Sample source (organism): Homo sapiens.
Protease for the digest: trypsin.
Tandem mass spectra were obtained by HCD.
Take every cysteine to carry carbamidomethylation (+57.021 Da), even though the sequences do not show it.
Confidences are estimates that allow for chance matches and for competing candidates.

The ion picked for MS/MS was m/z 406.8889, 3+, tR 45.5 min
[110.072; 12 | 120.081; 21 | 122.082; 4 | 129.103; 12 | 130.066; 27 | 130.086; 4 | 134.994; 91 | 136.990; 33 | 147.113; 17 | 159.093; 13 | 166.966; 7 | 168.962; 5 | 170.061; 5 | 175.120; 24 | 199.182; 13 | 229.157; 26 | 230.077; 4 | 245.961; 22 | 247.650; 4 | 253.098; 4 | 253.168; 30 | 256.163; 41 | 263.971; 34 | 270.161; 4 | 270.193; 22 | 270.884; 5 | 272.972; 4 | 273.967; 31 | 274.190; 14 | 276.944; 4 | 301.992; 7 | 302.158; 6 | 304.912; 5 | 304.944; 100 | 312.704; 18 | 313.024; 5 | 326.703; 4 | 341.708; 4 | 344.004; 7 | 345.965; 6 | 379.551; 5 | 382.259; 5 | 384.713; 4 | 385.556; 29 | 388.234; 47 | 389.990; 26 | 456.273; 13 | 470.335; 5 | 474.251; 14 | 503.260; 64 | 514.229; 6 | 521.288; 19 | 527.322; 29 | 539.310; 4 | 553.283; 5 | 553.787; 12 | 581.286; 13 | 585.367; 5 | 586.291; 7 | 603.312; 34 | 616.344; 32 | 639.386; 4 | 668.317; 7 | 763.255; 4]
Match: LRWM[Oxidation]LDNVR
Match probability: 0.99
Modified residues: oxidation on M4; Formula: C53H87N17O14S; Calculated monoisotopic mass: 1217.6339 Da; Error: +9.0 ppm; Explained intensity: 33%; Cleavages seen: 8 of 8; Species: Homo sapiens; Precursor neutral mass: 1217.645 Da; Order not shown by the fragments: none
Peak annotations:
159.093: imm(W)
175.120: y1
253.168: b2-17
270.193: b2
274.190: y2
302.158: b4^2
385.556: p-64^3
388.234: y3
456.273: b3
503.260: y4
521.288: y8-64^2
539.310: b4-64
553.283: y8^2
586.291: b4-17
603.312: b4
616.344: y5